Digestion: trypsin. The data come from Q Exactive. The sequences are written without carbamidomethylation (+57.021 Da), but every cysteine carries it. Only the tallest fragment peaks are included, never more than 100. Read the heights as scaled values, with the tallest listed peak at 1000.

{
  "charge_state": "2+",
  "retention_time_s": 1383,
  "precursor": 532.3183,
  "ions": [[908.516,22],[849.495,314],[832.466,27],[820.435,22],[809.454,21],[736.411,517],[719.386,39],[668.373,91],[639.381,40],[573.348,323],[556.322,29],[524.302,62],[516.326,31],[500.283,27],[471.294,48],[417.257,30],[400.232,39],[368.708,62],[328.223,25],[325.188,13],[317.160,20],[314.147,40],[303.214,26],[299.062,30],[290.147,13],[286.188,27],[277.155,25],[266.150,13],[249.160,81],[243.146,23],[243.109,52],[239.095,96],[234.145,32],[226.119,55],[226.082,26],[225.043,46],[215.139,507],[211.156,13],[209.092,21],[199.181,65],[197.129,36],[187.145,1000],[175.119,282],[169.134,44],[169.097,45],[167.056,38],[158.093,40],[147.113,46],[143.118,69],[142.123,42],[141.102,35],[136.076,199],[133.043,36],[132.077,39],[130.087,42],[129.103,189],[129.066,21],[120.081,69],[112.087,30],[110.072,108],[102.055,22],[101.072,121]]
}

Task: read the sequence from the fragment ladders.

From precursor m/z 532.3183 and charge 2+, the neutral mass comes to 1062.622 Da.

The y series is read from the C-terminus and starts from water plus a proton (19.018):
y1 175.119: +156.101 = R
y2 303.214: +128.095 = K
y3 417.257: +114.043 = N
y4 516.326: +99.069 = V
y5 573.348: +57.022 = G
y6 736.411: +163.063 = Y
y7 849.495: +113.084 = L/I
Beyond the last y ion, up to the whole peptide (MH+): 214.13 = maybe L/I + T; order not shown

Reading the b ions from the N-terminus, with a proton (1.007) as the start:
b2 215.139: +214.132 = maybe L/I + T; order not shown
b3 328.223: +113.084 = L/I

From these steps alone: <214.132>LYGVNKR. Mass does not tell L from I, so L stands for either.

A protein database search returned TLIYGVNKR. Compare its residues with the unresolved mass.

Gap 214.132 -> TL (214.132)
Total: 1062.619 Da calculated, 1062.622 Da from the precursor.

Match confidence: 0.99
Explained peaks:
187.145  a2
736.411  y6
215.139  b2
573.348  y5
849.495  y7
175.119  y1
136.076  imm Y
249.160  internal IY-CO
368.708  y6++
158.093  y1-NH3
719.386  y6-NH3
400.232  y3-NH3
197.129  b2-H2O
516.326  y4
417.257  y3
112.087  imm R-NH3
556.322  y5-NH3
286.188  y2-NH3
832.466  y7-NH3
303.214  y2
277.155  internal IY
328.223  b3
243.146  internal NK